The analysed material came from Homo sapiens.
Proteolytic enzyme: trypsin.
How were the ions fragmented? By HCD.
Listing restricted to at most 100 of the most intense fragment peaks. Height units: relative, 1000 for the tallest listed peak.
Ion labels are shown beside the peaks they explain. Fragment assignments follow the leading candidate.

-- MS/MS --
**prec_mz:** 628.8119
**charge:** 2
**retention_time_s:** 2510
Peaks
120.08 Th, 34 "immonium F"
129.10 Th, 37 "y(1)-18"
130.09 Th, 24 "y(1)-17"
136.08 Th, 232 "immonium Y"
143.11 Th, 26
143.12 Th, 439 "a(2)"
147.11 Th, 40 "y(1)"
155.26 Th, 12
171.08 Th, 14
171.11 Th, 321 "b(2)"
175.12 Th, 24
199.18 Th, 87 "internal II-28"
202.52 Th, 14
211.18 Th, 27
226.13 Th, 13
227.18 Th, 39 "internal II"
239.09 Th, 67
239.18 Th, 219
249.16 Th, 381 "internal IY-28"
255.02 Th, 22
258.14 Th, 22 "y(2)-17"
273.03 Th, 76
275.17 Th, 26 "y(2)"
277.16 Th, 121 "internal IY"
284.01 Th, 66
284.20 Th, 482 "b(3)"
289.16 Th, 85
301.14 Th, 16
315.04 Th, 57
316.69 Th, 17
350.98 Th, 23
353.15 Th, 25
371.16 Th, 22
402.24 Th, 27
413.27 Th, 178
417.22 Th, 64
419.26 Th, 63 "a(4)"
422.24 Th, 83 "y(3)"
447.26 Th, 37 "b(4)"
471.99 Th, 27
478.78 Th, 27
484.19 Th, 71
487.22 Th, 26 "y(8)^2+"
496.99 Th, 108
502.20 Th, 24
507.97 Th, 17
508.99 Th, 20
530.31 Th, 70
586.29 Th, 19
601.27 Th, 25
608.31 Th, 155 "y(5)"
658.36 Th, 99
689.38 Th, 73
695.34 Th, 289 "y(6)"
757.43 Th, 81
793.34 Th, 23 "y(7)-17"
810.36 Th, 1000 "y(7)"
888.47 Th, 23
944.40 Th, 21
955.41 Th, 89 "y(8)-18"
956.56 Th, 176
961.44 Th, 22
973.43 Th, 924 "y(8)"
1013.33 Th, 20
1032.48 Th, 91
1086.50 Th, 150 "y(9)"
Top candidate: GIIYN[Deamidated]SGEFQK
P(correct): 0.99
Modified residues: deamidation on N5; Formula: C57H85N13O19; Bonds covered: 8 of 10; Protein match: G2/M phase-specific E3 ubiquitin-protein ligase (G2E3, Q7L622); Residues: 287-297; Precursor neutral mass: 1255.609 Da; Residues the ladder does not order: G1-I2, G7-E8